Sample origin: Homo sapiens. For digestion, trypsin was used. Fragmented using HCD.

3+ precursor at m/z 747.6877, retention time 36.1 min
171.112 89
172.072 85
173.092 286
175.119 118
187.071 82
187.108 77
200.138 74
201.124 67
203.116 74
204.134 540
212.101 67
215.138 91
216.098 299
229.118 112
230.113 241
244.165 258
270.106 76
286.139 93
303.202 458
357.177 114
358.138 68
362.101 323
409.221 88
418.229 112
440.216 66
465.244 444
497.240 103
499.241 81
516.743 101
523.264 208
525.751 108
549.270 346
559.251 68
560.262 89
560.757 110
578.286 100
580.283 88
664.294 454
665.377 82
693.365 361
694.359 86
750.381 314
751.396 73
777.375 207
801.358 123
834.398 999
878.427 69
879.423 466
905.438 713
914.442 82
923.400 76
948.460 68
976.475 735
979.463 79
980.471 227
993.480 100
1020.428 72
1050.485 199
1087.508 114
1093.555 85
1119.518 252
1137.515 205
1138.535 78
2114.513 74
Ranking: {"TAVHNGLGENGSQAAGLDMDVGK": "near certain, 99%"}
Monoisotopic mass: 2240.0492 Da | Precursor mass error: -3.5 ppm | Explained intensity: 78% | Protein: NAD kinase (NADK, O95544) | Protein positions: 253-275 | Organism: Homo sapiens | Neutral mass: 2240.041 Da | Stretches of unproven order: T1-A2, V3-H4, G22-K23
Identified fragments: y8+ = 834.398 | y10+ = 976.475 | y9+ = 905.438 | y2+ = 204.134 | b9+ = 879.423 | y3+ = 303.202 | y6+ = 664.294 | b7+ = 693.365 | y5+ = 549.270 | internal-DMD = 362.101 | b8+ = 750.381 | internal-SQ = 216.098 | b2+ = 173.092 | a3+ = 244.165 | b12-H2O+ = 1119.518 | b5+ = 523.264 | y7+ = 777.375 | b12+ = 1137.515 | b11+ = 1050.485 | y11-NH3+ = 1087.508 | internal-GLGE = 357.177 | internal-LD = 229.118 | y4+ = 418.229 | b12-NH3++ = 560.757 | b11++ = 525.751 | b10++ = 497.240 | b11-H2O++ = 516.743 | b10+ = 993.480 | internal-GLD = 286.139 | b12-H2O++ = 560.262 | internal-AV = 171.112 | b6+ = 580.283 | b4+ = 409.221 | internal-NG = 172.072 | internal-GE = 187.071 | y2-NH3+ = 187.108 | internal-GENG = 358.138 | internal-LD-CO = 201.124 | b9++ = 440.216